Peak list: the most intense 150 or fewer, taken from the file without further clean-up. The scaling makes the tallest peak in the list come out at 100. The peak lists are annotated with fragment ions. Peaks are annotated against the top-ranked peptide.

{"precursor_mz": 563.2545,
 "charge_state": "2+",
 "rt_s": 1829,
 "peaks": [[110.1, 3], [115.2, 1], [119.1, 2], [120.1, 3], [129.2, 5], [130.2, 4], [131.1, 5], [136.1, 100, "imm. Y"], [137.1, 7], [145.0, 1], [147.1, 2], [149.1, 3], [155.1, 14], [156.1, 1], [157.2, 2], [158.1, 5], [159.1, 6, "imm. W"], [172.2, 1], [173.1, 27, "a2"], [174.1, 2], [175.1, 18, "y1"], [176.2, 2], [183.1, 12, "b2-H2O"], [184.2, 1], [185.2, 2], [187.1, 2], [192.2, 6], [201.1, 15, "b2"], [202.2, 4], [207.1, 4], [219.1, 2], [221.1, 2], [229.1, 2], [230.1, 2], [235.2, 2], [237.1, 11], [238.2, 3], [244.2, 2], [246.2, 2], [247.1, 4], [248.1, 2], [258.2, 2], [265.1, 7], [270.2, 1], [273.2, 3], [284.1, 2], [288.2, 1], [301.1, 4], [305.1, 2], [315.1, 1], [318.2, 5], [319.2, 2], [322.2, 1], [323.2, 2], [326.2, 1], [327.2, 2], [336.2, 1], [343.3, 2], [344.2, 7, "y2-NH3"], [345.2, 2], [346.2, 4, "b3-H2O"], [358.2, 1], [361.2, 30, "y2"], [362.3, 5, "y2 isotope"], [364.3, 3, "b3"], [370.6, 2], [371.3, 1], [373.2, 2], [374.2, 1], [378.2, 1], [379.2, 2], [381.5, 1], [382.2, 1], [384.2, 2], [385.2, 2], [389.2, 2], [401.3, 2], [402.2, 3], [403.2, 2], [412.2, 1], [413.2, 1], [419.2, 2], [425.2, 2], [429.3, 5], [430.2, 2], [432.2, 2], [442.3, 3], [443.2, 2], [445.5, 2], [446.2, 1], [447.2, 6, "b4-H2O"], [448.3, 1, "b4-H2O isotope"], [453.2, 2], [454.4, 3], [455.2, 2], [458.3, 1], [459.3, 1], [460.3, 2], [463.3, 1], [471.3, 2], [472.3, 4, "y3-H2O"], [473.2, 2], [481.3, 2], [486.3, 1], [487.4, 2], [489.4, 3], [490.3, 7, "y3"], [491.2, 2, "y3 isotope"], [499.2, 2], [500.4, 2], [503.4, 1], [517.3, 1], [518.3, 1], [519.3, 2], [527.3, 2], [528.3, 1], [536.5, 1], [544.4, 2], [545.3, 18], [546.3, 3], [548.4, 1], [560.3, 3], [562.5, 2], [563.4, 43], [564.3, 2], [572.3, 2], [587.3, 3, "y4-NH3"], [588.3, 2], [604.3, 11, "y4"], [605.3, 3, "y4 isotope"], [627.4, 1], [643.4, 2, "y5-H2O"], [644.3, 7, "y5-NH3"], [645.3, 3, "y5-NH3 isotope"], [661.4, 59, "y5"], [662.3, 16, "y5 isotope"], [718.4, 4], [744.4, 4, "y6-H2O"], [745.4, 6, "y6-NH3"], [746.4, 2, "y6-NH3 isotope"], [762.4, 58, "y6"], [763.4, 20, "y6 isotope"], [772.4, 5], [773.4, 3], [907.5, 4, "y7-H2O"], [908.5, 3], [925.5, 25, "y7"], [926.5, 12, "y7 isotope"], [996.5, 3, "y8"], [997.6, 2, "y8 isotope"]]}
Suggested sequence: EAYTGNEWR (very high)
PTMs: none; Monoisotopic mass: 1124.4887 Da; Share of listed intensity explained: 59%; Bond coverage: 8 of 8; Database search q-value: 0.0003; Species: Trypanosoma brucei; Precursor neutral mass: 1124.494 Da; Residues the ladder does not order: none

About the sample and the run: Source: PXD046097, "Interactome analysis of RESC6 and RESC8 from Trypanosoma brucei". The sample is from Trypanosoma brucei. Conditions of this sample: strain: procyclic form 29-13; material: mitochondrial extract; extract: streptavidin pulldown of biotinylated proteins; genotype: RESC6-TurboID, RESC14 RNAi. The peptides come from proteins digested with trypsin. Spectra were acquired by HCD fragmentation; the instrument was Orbitrap Fusion Lumos. Low-resolution MS/MS; allow 0.5 m/z on fragment masses.